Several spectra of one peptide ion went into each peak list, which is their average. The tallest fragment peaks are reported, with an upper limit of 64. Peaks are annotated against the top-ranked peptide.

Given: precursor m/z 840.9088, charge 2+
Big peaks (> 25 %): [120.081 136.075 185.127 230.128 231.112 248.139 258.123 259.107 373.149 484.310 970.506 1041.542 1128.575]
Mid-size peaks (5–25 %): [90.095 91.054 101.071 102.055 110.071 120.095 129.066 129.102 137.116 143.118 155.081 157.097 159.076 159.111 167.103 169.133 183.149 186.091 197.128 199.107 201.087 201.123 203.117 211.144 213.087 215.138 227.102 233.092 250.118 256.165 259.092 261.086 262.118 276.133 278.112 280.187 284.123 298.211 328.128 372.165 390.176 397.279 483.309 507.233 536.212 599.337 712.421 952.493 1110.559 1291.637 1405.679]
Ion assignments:
m/z 185.127: y1 +R[Label:13C(6)15N(4)]
m/z 298.211: y2 +I
m/z 397.279: y3 +V
m/z 484.310: y4 +S
m/z 599.337: y5 +D
m/z 712.421: y6 +L
m/z 970.506: y8 +EE
m/z 1041.542: y9 +A
m/z 1128.575: y10 +S
m/z 1291.637: y11 +Y
m/z 1405.679: y12 +N
m/z 276.133: b2 +QF
m/z 390.176: b3 +N
m/z 952.493: y8-H2O
m/z 1110.559: y10-H2O
m/z 258.123: b2-H2O
m/z 259.107: b2-NH3
m/z 372.165: b3-H2O
m/z 373.149: b3-NH3
m/z 536.212: b4-NH3
m/z 101.071: a1
m/z 248.139: a2
m/z 159.076: int. SA
m/z 201.087: int. AE
m/z 250.118: int. NY-CO
m/z 259.092: int. EE
m/z 262.118: int. FN
m/z 278.112: int. NY
m/z 102.055: Imm-E
m/z 120.081: Imm-F
m/z 136.075: Imm-Y
First choice: QFNYSAEELDSVIR[Label:13C(6)15N(4)] 99%
PTMs: a heavy SILAC label on R14 | Formula: C67[13C]6H111N15[15N]4O26 | Calculated mass: 1679.8030 Da | Share of listed intensity explained: 65% | Source protein: Glutamate synthase [NADPH] large chain (gltB, P09831) | Protein's organism: Escherichia coli | Stretches of unproven order: Q1-F2

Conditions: The sample was taken from Escherichia coli. The data were collected using HCD fragmentation.